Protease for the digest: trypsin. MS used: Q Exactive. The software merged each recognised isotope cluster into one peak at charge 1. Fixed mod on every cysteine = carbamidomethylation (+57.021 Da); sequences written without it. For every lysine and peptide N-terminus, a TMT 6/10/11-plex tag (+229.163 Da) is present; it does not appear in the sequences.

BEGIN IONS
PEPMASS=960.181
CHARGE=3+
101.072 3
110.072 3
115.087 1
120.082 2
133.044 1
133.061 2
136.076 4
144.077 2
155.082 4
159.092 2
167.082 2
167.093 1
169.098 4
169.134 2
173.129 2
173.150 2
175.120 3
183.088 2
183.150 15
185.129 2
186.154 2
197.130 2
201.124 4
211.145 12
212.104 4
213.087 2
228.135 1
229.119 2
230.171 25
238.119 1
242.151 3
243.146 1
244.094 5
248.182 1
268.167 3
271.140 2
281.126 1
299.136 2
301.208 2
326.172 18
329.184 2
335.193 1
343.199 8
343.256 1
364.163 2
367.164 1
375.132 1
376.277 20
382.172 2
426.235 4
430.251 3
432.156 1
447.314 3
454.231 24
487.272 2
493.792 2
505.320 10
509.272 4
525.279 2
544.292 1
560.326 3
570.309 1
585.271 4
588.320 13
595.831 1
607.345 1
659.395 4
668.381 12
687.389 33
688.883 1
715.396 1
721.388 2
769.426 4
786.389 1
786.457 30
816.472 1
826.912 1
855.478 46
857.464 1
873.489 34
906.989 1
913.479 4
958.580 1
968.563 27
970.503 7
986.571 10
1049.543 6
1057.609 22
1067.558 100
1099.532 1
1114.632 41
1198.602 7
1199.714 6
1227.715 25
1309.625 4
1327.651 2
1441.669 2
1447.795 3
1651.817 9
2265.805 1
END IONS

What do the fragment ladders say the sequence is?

With m/z 960.181 and charge 3+, the precursor has a neutral mass of 2877.521 Da.

The y ions, taken from the C-terminus, build up from water plus a proton (19.018):
y1 376.277: +357.259 = K(+229.16)
y2 505.320: +129.043 = E
y3 668.381: +163.061 = Y
y4 769.426: +101.045 = T
y6 913.479: +144.053 = a gap, perhaps G + S
y7 970.503: +57.024 = G
y8 1067.558: +97.055 = P
y9 1198.602: +131.044 = M
y11 1441.669: +243.067 = a gap, perhaps D + Q, or E + N
y13 1651.817: +210.148 = a gap, perhaps L/I + P
Taking the last y ion from MH+ leaves 1226.71 = residues left unassigned

b series, reading in from the N-terminus, initial value a proton (1.007):
b1 301.208: +300.201 = A with the terminal +229.16
b2 430.251: +129.043 = E
b3 487.272: +57.021 = G
b4 588.320: +101.048 = T
b5 687.389: +99.069 = V
b6 786.457: +99.068 = V
b7 873.489: +87.032 = S
b8 986.571: +113.082 = L/I
b9 1057.609: +71.038 = A
b10 1114.632: +57.023 = G
b11 1227.715: +113.083 = L/I

These steps get as far as AEGTVVSLAGL[gap 210.148][gap 243.067]MPG[gap 144.053]TYEK, leaving the gaps open. Mass does not tell L from I, so L stands for either.

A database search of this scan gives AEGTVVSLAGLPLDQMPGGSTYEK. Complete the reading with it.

- PL: calculated 210.137, observed 210.148
- DQ: calculated 243.086, observed 243.067
- GS: calculated 144.053, observed 144.053
Peptide mass: 2877.520 Da (calculated).

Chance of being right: 99%
Peak annotations:
mz,ion
376.277,y1 +K
505.320,y2 +E
668.381,y3 +Y
769.426,y4 +T
913.479,y6 +GS
970.503,y7 +G
1067.558,y8 +P
1198.602,y9 +M
1441.669,y11 +DQ
1651.817,y13 +PL
301.208,b1 +A
430.251,b2 +E
487.272,b3 +G
588.320,b4 +T
687.389,b5 +V
786.457,b6 +V
873.489,b7 +S
986.571,b8 +L
1057.609,b9 +A
1114.632,b10 +G
1227.715,b11 +L
1049.543,y8-H2O
525.279,y8-H2O²⁺
1309.625,y10-NH3
570.309,b4-H2O
855.478,b7-H2O
968.563,b8-H2O
560.326,a4
659.395,a5
958.580,a8
1199.714,a11
155.082,int. PG
173.129,int. TV-CO
183.150,int. LP-CO
185.129,int. LA
201.124,int. TV
211.145,int. LP
212.104,int. PGG
229.119,int. LD
242.151,int. LAG
244.094,int. DQ
268.167,int. GLP
299.136,int. PGGS
326.172,int. PLD
329.184,int. SLAG
375.132,int. DQM
454.231,int. PLDQ
585.271,int. PLDQM
101.072,immonium Q
136.076,immonium Y
230.171,cleaved tag